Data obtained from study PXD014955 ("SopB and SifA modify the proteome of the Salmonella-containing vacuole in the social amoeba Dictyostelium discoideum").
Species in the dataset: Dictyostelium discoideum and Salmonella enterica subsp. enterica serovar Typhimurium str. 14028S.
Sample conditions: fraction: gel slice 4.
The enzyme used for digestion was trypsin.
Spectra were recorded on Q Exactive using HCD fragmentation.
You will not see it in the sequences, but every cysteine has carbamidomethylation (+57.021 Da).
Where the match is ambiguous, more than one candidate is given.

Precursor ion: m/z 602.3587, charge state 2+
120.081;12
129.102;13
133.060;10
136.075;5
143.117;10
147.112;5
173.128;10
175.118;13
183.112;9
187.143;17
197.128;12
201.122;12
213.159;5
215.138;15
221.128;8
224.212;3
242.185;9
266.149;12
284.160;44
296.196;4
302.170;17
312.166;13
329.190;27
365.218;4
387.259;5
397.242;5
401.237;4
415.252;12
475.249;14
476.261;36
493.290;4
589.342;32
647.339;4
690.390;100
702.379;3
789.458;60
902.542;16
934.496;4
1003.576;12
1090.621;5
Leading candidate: LSTLVTLFPGR (prob. 99%)
Precursor error: +0.4 ppm; Bonds covered: 9 of 10; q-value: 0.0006; Source protein: Carboxypeptidase Q (DDB_G0285823, Q54MN6); Organism: Dictyostelium discoideum; Neutral mass: 1202.703 Da; Stretches of unproven order: P9-G10
Assignments: imm F (120.081), a_2 (173.128), y_1 (175.118), b_2-18 (183.112), internal TL-28 (187.143), internal TL-18 (197.128), b_2 (201.122), internal LV (213.159), internal TL (215.138), b_3-18 (284.160), b_3 (302.170), y_3-17 (312.166), y_3 (329.190), a_4 (387.259), b_4-18 (397.242), internal STLV (401.237), b_4 (415.252), y_4 (476.261), y_9-18^2 (493.290), y_5 (589.342), y_6 (690.390), y_7 (789.458), y_8 (902.542), y_10 (1090.621)